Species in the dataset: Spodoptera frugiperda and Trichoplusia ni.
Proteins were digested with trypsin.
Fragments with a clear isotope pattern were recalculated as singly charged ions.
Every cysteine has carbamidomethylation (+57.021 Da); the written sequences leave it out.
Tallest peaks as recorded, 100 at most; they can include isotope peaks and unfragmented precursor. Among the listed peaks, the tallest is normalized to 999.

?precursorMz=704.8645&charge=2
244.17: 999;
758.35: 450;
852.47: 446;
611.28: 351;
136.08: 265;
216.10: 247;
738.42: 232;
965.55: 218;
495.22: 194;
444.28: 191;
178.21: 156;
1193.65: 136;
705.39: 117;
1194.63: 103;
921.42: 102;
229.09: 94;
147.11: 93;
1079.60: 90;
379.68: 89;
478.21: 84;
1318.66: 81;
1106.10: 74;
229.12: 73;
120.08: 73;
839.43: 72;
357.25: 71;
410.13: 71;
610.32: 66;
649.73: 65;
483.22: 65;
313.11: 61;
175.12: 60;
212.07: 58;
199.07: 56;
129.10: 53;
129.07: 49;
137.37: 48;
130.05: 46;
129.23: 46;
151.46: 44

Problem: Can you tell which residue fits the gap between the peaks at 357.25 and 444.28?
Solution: The observed gap, 87.03, agrees with the residue mass of serine (S), 87.03.

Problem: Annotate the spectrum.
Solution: 147.11 -> y(1); 244.17 -> y(2); 357.25 -> y(3); 444.28 -> y(4); 738.42 -> y(6); 852.47 -> y(7); 965.55 -> y(8); 1079.60 -> y(9); 1193.65 -> y(10); 216.10 -> b(2); 129.10 -> y(1)-H2O; 199.07 -> b(2)-NH3; 313.11 -> b(3)-NH3; 229.09 -> int NN; 120.08 -> imm(F)

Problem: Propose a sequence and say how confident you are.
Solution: TNNNLNFFSLPK (0.99)

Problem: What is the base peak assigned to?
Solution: Ion y(2) is the peak at m/z 244.17: the last 2 residues (PK), charge 1+.

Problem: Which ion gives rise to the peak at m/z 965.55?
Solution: That's y(8) at m/z 965.55, in other words the last 8 residues (LNFFSLPK), charge 1+.